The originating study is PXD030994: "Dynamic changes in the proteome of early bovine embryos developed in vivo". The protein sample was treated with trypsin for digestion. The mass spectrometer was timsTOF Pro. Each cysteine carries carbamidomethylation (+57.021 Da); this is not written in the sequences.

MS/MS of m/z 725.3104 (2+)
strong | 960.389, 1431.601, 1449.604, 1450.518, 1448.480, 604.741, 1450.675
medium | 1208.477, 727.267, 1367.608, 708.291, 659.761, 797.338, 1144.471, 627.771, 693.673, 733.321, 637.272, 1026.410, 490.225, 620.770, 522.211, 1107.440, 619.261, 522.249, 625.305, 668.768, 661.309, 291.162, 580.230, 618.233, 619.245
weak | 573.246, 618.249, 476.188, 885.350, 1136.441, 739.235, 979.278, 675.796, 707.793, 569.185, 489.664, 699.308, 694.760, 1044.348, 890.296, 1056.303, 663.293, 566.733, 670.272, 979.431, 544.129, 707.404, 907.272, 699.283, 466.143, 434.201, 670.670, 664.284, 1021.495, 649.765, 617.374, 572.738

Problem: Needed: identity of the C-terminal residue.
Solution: Residue: lysine (K).

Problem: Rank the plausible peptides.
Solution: LQTM(+15.99)YEM(+15.99)ETSGK 99%

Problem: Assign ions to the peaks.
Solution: 960.39 (y8) | 604.74 (y10++) | 1208.48 (y10) | 659.76 (y11-H2O++) | 797.34 (y7) | 1144.47 (y10-CH4SO) | 490.23 (b4) | 1107.44 (y9) | 668.77 (y11++) | 291.16 (y3) | 569.19 (internal YEM(+15.99)E) | 572.74 (y10-CH4SO++)

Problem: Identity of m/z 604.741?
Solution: The peak at m/z 604.741 is y10++: the last 10 residues (TMYEMETSGK), charge 2+.